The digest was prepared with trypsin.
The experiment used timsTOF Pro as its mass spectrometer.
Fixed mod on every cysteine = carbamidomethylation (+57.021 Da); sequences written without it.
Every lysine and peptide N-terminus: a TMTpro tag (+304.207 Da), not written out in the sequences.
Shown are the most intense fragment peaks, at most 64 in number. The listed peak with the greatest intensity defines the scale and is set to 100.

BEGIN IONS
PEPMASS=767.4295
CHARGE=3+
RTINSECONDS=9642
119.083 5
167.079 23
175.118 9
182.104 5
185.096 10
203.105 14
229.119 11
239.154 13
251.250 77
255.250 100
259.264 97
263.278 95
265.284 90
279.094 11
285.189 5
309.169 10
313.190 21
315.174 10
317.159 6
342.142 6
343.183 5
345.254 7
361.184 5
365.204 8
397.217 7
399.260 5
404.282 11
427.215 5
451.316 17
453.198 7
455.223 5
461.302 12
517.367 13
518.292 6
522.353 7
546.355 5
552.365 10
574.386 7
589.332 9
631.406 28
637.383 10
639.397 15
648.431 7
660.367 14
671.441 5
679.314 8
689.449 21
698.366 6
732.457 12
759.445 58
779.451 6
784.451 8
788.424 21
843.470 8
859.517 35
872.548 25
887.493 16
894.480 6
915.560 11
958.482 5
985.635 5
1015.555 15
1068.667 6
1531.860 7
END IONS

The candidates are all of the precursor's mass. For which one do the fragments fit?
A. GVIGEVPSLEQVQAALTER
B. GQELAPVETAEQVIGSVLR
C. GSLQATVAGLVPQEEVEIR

Option A, GVIGEVPSLEQVQAALTER.

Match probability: 98%
Peak annotations: 175.118: y1+, 203.105: y3++, 518.292: y4+, 589.332: y5+, 660.367: y6+, 788.424: y7+, 887.493: y8+, 1015.555: y9+, 461.302: b2+, 574.386: b3+, 631.406: b4+, 859.517: b6+